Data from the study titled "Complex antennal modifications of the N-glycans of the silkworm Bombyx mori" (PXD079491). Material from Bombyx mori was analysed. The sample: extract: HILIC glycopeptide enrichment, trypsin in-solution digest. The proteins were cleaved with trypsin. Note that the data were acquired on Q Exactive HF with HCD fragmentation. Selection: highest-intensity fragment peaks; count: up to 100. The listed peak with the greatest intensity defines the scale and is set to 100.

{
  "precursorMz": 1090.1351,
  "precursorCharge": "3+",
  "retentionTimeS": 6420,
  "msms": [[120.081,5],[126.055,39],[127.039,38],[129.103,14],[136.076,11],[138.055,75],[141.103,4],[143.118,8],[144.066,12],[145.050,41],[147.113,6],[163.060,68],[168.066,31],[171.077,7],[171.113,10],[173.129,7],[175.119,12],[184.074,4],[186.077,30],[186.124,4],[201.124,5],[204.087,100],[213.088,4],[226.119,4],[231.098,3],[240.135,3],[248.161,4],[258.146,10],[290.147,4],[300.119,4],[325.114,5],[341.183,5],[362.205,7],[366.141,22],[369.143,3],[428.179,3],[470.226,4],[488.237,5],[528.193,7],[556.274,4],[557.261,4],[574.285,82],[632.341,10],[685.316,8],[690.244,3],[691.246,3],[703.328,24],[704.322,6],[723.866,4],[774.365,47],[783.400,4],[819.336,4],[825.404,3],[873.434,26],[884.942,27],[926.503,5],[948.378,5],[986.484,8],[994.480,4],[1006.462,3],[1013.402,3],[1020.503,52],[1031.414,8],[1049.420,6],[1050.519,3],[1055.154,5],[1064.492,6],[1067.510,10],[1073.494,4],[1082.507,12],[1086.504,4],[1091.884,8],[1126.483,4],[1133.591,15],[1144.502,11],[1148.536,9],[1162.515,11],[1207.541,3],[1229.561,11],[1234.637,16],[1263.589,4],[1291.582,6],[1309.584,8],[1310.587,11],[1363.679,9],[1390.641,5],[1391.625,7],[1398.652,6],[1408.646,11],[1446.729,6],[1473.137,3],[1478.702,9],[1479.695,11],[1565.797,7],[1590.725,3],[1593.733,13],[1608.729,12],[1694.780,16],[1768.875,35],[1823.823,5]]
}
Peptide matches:
1) SIGISNFN[Glycan:HexNAc2Hex8]TTQIDR: 0.90
Chemical formula: C130H214N22O74
Error: +5.4 ppm
Explained intensity: 34%
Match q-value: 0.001
Source protein: NADP-dependent oxidoreductase domain-containing protein (A0A8R2M1B2)
Annotation: 120.08 imm F, 138.06 ox HexNAc fragment, 144.07 ox HexNAc fragment, 168.07 ox HexNAc-2H2O, 173.13 a2+, 175.12 y1+, 186.08 ox HexNAc-H2O, 201.12 b2+, 204.09 ox HexNAc, 240.14 b3-H2O+, 258.15 b3+, 290.15 y2+, 366.14 ox HexHexNAc, 528.19 ox Hex2HexNAc, 632.34 y5+, 783.40 Y0++, 884.94 Y1++, 986.48 Y2++, 1067.51 Y3++, 1148.54 Y4++, 1229.56 Y5++, 1565.80 Y0+, 1768.88 Y1+